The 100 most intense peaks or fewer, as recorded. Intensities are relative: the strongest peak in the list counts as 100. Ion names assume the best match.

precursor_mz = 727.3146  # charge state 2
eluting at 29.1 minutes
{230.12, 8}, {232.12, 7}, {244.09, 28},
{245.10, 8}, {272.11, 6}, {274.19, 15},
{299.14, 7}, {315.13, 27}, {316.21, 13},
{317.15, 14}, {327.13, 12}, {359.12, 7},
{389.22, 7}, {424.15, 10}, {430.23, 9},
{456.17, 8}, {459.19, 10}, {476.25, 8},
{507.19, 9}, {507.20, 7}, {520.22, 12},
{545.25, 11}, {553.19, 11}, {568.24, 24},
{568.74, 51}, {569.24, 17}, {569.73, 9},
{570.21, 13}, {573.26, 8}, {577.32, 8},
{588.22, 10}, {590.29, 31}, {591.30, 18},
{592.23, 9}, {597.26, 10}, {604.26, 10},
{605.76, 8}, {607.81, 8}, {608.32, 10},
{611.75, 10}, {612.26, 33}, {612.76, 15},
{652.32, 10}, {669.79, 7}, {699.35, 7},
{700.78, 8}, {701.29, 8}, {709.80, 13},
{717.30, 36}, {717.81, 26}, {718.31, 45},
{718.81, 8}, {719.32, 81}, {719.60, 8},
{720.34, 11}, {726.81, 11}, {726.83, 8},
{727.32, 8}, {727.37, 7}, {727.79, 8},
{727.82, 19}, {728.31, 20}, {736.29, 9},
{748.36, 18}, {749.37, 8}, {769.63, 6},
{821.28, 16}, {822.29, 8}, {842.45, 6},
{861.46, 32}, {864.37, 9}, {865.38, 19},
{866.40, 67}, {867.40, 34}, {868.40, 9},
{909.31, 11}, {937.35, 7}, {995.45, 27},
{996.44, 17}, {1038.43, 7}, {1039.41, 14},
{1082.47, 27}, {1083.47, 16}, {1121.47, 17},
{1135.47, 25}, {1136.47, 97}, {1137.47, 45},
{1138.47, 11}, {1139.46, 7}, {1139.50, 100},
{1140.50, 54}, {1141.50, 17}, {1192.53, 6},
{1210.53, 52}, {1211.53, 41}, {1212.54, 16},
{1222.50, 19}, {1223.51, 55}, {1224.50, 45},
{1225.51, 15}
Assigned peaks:
y2 274.19
y3 389.22
y4 476.25
y5 590.29
y6 719.32
y7 866.40
y8 995.45
y9 1082.47
y10 1139.50
y11 1210.53
y11^2 605.76
y12^2 669.79
b2 244.09
b3 315.13
b5 459.19
b6 588.22
y5-NH3 573.26
y10-H2O 1121.47
y11-H2O 1192.53
y11-NH3^2 597.26
b6-H2O 570.21
p-H2O^2 718.31
b2 iso1 245.10
y5 iso1 591.30
p-H2O^2 iso1 718.81
y7 iso1 867.40
y7 iso2 868.40
y8 iso1 996.44
y9 iso1 1083.47
y10 iso1 1140.50
y10 iso2 1141.50
y11 iso1 1211.53
y11 iso2 1212.54
Possible peptides:
#1 DQAGSEFENSDVR (very high)
Elemental formula: C58H88N18O26
Precursor mass error: +2.0 ppm
Matched intensity: 44%
Bonds covered: 11 of 12
Observed mass: 1452.615 Da
Peptide ends: one end was not made by the enzyme
Order not shown by the fragments: V12-R13

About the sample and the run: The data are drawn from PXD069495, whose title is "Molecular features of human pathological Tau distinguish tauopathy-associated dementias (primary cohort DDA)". Sample source (organism): Homo sapiens. Sample conditions: material: cerebral cortex; clinical group: chronic traumatic encephalopathy; extract: sarkosyl-insoluble fraction. Digested with trypsin. For these measurements the instrument was timsTOF Pro.